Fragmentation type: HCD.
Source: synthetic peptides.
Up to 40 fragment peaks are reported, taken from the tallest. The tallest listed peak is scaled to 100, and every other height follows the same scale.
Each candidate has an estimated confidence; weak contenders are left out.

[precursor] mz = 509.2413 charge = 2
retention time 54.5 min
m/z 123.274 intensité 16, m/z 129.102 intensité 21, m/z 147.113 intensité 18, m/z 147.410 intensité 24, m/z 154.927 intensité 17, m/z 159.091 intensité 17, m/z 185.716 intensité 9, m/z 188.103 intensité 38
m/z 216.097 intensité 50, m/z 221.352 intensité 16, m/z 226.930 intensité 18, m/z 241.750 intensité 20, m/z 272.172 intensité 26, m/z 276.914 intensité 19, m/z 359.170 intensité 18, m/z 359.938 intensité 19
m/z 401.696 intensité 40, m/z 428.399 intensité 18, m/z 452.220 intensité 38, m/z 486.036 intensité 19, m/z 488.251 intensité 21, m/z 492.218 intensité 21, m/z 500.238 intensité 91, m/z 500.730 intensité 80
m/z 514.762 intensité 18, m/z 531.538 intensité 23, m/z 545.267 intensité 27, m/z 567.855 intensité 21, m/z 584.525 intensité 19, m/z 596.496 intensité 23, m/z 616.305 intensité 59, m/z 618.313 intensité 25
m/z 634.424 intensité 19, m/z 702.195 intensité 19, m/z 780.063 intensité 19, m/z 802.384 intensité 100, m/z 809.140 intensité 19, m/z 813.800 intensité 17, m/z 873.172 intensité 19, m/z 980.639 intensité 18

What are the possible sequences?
{"NTWASHSSK": "99%"}

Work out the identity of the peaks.
| m/z | ion |
|---|---|
| 802.384 | y7 |
| 500.238 | p-H2O^2 |
| 500.730 | p-NH3^2 |
| 616.305 | y6 |
| 216.097 | b2 |
| 401.696 | y7^2 |
| 188.103 | a2 |
| 452.220 | y8^2 |
| 545.267 | y5 |
| 129.102 | y1-H2O |
| 359.170 | int(TWA) |
| 147.113 | y1 |
| 159.091 | Imm-W |

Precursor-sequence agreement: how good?
Theory gives m/z 509.2411; the error is then +0.5 ppm.

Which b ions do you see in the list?
b2.

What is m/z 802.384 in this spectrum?
That's y7 at m/z 802.384, in other words the last 7 residues (WASHSSK), charge 1+.